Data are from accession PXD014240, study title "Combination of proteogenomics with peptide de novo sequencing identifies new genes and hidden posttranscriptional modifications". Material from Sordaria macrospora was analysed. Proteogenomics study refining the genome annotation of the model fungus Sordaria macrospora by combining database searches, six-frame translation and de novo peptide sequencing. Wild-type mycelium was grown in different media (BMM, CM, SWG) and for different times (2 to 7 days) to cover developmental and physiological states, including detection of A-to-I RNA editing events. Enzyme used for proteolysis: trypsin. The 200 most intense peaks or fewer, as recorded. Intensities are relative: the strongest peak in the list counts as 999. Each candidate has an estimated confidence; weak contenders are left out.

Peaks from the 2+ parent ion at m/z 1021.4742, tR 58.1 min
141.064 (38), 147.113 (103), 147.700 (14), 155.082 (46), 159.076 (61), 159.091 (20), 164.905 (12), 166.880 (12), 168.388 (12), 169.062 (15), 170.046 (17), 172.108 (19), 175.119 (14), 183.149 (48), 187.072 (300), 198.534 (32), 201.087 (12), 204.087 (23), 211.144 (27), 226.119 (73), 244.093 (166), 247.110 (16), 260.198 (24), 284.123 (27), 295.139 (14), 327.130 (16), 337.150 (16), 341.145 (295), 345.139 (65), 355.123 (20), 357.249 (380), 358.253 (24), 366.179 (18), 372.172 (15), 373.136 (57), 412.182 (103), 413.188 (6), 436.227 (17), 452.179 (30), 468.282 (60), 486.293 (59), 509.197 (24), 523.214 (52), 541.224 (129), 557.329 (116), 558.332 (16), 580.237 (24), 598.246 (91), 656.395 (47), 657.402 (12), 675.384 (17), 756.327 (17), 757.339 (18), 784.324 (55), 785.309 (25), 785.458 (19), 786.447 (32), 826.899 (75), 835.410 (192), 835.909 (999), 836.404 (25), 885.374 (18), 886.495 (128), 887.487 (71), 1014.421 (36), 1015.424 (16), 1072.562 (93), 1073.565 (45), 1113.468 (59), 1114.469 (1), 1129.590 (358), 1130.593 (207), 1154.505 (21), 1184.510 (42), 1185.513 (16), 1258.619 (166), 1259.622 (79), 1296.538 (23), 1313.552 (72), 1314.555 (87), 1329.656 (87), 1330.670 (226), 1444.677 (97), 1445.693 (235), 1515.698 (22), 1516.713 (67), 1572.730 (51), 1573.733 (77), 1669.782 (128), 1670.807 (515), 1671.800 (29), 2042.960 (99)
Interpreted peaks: 147.11 y1, 155.08 int(PG), 159.08 a2, 159.09 imm. W, 169.06 b2-H2O, 183.15 int(PI-CO), 187.07 b2, 201.09 int(AE), 211.14 int(PI), 226.12 int(PGA), 244.09 b3, 260.20 y2, 284.12 int(GEP), 341.15 int(GEPG), 345.14 a4, 355.12 b4-H2O, 357.25 y3, 358.25 y3 iso1, 373.14 b4, 412.18 int(PGADA), 413.19 int(PGADA) iso1, 452.18 b5-H2O, 468.28 y4-H2O, 486.29 y4, 509.20 b6-H2O, 541.22 int(PGADAE), 557.33 y5, 558.33 y5 iso1, 580.24 b7-H2O, 598.25 b7, 656.40 y6, 657.40 y6 iso1, 784.32 b9, 826.90 y16-NH3^2, 835.41 y16^2, 886.50 y8, 1072.56 y9, 1073.57 y9 iso1, 1129.59 y10, 1130.59 y10 iso1, 1258.62 y11, 1259.62 y11 iso1, 1329.66 y12, 1444.68 y13, 1572.73 y15, 1573.73 y15 iso1, 1669.78 y16
Top hit: GEGEPGADAEGWTEVAEPIK
Assignment confidence: 99%
Molecular formula: C88H132N22O34
Theoretical neutral mass: 2040.9276 Da
Mass error: +3.0 ppm
Bond coverage: 16 of 19
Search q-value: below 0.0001
Species: Sordaria macrospora